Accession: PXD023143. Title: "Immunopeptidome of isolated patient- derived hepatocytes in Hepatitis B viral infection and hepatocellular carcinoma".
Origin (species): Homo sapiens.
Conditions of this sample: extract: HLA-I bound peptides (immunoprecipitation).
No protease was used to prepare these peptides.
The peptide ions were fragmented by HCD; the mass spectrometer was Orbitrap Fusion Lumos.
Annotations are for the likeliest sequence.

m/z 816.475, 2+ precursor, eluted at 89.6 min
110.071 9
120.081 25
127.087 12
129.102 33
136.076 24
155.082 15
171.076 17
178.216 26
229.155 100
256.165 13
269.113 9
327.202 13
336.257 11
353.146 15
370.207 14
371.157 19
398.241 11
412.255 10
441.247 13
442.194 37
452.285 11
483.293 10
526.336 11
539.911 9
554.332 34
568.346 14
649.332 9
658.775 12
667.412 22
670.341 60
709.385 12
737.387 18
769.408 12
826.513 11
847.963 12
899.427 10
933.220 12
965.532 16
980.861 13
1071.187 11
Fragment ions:
mz,ion
229.155,y2
256.165,b3
327.202,internal AIAA
371.157,internal PGTD
442.194,internal PGTDA
568.346,b7
667.412,b8
670.341,y7
769.408,y8
965.532,y10
Likeliest peptide: AIAIAAGVPVVPGTDAPI (confidence 90%)
Explained intensity: 41%; Bond coverage: 6 of 17; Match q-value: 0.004; Taxon: Homo sapiens; Order not shown by the fragments: A1-A3, I4-G7, P9-V10, P12-A16, P17-I18